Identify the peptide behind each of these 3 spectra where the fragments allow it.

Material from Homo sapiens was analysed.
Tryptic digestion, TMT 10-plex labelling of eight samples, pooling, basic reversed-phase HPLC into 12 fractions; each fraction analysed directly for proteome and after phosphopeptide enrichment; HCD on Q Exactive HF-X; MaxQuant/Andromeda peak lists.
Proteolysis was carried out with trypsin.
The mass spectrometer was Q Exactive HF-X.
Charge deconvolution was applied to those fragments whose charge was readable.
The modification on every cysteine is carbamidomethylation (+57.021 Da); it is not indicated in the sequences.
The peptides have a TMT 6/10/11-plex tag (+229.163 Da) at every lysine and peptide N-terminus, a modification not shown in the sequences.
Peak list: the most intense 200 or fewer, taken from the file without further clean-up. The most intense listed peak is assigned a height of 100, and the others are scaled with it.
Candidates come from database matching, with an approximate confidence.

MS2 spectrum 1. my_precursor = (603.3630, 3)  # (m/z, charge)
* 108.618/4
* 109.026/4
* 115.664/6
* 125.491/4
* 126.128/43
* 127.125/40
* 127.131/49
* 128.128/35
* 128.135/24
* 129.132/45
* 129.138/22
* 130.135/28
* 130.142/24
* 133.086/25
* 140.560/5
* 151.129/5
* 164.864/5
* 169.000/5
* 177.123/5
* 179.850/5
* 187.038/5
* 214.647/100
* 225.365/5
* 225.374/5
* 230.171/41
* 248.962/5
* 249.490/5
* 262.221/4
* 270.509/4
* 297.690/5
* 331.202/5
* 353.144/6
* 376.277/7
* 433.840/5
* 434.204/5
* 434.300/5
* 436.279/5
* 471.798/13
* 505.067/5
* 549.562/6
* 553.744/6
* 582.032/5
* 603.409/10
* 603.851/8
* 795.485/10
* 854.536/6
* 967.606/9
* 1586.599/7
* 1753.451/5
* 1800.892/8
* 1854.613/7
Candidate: none found

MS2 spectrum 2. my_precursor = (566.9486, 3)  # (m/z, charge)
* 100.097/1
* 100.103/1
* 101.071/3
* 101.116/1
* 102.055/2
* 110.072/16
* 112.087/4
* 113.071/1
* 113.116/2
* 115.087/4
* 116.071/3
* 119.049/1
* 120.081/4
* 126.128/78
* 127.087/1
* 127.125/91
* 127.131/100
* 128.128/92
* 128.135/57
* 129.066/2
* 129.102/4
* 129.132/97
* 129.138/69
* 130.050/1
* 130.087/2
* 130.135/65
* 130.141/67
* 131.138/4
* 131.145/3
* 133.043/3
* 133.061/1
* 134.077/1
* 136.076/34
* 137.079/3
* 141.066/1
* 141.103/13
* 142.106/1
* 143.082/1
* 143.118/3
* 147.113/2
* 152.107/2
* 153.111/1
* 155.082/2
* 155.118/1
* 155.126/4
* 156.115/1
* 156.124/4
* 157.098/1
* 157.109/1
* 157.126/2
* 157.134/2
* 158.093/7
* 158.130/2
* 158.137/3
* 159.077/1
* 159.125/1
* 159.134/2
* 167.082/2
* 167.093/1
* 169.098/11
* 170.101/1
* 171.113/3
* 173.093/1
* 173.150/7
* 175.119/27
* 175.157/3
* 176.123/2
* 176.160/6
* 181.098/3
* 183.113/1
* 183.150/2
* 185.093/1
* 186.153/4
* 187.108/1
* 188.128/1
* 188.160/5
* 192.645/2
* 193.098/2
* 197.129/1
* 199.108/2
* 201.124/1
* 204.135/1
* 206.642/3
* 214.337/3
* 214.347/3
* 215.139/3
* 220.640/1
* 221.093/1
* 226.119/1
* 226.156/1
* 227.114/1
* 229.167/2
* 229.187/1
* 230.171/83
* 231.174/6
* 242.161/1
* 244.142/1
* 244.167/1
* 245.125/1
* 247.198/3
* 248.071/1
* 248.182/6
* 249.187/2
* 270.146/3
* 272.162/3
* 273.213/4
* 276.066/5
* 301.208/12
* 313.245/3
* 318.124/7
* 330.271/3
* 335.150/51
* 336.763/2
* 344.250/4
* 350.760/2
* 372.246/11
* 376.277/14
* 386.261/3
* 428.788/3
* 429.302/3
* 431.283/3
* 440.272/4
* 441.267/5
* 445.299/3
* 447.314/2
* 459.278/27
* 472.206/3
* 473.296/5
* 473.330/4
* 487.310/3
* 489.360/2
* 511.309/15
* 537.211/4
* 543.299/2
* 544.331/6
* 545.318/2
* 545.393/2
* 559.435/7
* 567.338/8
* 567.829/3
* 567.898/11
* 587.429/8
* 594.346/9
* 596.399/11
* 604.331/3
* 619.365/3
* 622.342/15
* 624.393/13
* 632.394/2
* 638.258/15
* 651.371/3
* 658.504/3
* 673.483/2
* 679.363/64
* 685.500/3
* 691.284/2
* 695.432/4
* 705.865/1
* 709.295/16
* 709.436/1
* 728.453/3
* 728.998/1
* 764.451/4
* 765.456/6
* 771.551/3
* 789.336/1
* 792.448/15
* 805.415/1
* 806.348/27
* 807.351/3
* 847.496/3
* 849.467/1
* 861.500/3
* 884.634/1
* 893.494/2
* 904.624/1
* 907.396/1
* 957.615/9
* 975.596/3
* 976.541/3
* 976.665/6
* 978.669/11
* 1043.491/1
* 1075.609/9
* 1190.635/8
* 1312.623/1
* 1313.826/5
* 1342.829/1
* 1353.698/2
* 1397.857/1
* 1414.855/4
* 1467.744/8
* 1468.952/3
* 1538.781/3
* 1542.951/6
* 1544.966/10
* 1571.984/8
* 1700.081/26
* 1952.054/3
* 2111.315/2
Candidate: unidentified

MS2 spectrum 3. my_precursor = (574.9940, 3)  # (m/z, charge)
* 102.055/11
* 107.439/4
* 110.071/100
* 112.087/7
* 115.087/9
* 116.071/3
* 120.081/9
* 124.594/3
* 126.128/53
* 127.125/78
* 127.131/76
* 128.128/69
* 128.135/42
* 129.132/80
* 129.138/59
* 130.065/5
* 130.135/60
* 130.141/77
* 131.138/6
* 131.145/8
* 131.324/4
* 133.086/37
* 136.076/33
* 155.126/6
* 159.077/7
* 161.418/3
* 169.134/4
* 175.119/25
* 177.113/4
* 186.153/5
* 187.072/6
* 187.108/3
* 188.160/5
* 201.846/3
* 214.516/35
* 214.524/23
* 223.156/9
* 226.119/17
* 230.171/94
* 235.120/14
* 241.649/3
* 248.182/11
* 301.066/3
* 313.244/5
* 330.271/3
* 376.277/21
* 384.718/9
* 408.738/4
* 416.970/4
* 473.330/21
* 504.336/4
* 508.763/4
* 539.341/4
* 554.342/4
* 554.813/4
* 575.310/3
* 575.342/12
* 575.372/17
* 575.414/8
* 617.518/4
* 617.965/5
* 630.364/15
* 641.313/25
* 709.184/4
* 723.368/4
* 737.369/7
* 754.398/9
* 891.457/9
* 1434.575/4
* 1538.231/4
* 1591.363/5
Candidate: none found